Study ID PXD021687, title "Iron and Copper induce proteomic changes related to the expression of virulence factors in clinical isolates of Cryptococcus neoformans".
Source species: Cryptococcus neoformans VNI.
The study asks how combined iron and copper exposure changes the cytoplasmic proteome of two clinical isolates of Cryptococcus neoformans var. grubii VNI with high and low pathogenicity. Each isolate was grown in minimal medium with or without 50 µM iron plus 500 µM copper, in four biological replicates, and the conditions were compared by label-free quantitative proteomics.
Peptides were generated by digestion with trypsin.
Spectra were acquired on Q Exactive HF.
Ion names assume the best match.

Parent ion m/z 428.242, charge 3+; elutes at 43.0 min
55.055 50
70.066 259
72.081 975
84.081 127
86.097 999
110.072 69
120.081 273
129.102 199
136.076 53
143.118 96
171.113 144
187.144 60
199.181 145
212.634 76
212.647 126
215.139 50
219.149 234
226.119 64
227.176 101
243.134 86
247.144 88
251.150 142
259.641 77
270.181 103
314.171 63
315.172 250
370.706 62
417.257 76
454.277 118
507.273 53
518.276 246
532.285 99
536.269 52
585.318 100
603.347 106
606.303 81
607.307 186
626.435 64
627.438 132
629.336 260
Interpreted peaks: 70.07 imm(P); 72.08 imm(V); 84.08 imm(K-NH3); 86.10 imm(L/I); 129.10 y1-H2O; 143.12 a2; 171.11 b2; 215.14 int(LE-CO); 243.13 int(LE); 270.18 b3; 314.17 int(LEA); 315.17 y6++; 417.26 y4; 507.27 y10++; 532.29 y5; 585.32 y12++; 629.34 y6
Candidates, best first:
1. IGVLEAAPDGGRK (0.99)
Modified residues: none | Elemental formula: C55H95N17O18 | Calculated monoisotopic mass: 1281.7041 Da | Share of listed intensity explained: 60% | Protein: Small subunit ribosomal protein S19e (CNAG_03000, J9VH03) | Protein positions: 108-120 | Precursor neutral mass: 1281.704 Da | Order not shown by the fragments: L4-A7, G10-K13